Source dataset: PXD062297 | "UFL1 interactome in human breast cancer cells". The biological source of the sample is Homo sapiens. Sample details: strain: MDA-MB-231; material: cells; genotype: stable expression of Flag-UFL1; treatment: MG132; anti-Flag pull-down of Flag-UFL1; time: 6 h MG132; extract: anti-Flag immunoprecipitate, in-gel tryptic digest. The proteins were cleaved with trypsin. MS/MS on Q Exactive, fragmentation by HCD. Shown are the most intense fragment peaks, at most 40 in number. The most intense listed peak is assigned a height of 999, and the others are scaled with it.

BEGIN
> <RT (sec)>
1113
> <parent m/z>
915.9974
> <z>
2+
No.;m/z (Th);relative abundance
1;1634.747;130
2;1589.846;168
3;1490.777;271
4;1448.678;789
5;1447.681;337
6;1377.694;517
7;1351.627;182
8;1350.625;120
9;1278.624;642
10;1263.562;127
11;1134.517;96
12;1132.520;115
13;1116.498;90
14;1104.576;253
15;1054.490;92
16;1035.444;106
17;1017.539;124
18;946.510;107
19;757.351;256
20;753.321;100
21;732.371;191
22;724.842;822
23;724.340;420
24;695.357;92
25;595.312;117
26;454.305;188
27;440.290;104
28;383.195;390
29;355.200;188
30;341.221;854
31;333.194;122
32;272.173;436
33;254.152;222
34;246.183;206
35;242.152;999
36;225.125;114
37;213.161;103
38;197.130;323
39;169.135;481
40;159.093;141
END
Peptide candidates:
1. LQVIVC[Propionamide]SATLHSFDVK (90%)
Mods: propionamide on C6
Formula: C82H135N21O24S
Monoisotopic mass: 1829.9710 Da
Mass error: +5.1 ppm
Share of listed intensity explained: 45%
Cleavages seen: 10 of 15
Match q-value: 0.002
Protein match: ATP-dependent RNA helicase DDX1 (DDX1, Q92499)
Residues: 401-416
Precursor neutral mass: 1829.980 Da
Order not shown by the fragments: L1-Q2, T9-L10, S12-D14, V15-K16
Annotated peaks:
mz,ion
246.183,y2+
595.312,y5+
732.371,y6+
946.510,y8+
1017.539,y9+
1104.576,y10+
1278.624,y11+
1377.694,y12+
1490.777,y13+
1589.846,y14+
242.152,b2+
341.221,b3+
454.305,b4+
225.125,b2-NH3+
213.161,VI internal
440.290,QVIV internal